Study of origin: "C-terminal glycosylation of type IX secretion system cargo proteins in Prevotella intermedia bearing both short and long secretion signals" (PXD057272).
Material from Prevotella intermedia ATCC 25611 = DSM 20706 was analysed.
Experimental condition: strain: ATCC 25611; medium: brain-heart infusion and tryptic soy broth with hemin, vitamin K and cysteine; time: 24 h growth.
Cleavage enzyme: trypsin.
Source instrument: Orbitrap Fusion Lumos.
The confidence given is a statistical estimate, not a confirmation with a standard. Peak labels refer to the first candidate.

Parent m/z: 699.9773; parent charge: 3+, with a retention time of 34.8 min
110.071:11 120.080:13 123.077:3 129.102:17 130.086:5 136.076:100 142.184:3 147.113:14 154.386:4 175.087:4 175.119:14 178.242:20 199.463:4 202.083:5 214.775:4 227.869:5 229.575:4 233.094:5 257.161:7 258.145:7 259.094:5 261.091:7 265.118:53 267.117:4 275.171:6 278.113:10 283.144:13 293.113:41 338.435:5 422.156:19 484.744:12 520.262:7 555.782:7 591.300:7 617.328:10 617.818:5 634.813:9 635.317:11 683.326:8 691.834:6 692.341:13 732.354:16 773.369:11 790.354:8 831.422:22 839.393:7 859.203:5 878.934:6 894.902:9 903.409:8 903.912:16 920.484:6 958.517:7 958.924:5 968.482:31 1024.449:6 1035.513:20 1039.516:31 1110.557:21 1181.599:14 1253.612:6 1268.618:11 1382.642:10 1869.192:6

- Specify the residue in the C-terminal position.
  Arginine (R)

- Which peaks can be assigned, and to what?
  175.119 → y1 +R
617.328 → y5
732.354 → y6 +D
831.422 → y7 +V
968.482 → y8 +H
484.744 → y8++
1039.516 → y9 +A
520.262 → y9++
1110.557 → y10 +A
555.782 → y10++
1181.599 → y11 +A
591.300 → y11++
1268.618 → y12 +S
634.813 → y12++
691.834 → y13++ +N
773.369 → y14++ +Y
903.409 → y16++ +EM
293.113 → b2 +YE
422.156 → b3 +E
683.326 → y13-NH3++
894.902 → y16-NH3++
958.924 → y17-H2O++
265.118 → a2
202.083 → NS internal
233.094 → EM-CO internal
259.094 → EE internal
261.091 → EM internal
278.113 → YN internal
110.071 → immonium H
136.076 → immonium Y
635.317 → y12++ isotope

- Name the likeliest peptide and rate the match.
  YEEMYNSAAAHVDEIAER
ID confidence: 99%

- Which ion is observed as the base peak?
  You are looking at immonium Y at m/z 136.076, which corresponds to the immonium ion of tyrosine.

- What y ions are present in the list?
  y1, y5, y6, y7, y8, y9, y10, y11, y12, y13, y14 and y16.

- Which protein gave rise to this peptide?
  DNA starvation/stationary phase protection protein (CTM50_05990, A0A2D3NCE5), residues 54 to 71; number of other genes with the same peptide: 8.